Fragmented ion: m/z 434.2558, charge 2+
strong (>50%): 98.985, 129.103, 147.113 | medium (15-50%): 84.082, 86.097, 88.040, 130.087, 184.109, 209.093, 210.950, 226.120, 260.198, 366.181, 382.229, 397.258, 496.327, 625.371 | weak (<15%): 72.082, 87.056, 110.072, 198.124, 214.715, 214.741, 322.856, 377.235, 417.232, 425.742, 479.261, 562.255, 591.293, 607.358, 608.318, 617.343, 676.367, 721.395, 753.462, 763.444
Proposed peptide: NKEVHLK, probability 99%
PTMs: none
Chemical formula: C38H66N12O11
Mass error: -0.4 ppm
Backbone bonds with an ion: 6 of 6
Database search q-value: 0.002
Measured neutral mass: 866.497 Da
Fragment annotation:
y1-H2O 129.10
y1 147.11
y5 625.37
immonium K-NH3 84.08
y1-NH3 130.09
y2 260.20
immonium L/I 86.10
y4 496.33
b2-NH3 226.12
int(EVH) 366.18
y3 397.26
parent-NH3++ 425.74
immonium V 72.08
y6++ 377.24
b5 608.32
y5-H2O 607.36
immonium H 110.07
a1 87.06
int(EVHL) 479.26
b5-NH3 591.29
b6 721.40
y6 753.46

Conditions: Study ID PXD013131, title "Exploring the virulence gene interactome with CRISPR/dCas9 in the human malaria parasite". The material is from Plasmodium falciparum 3D7. The sample: strain: 3D7. The peptides come from proteins digested with trypsin. MS/MS on Q Exactive HF-X, fragmentation by HCD.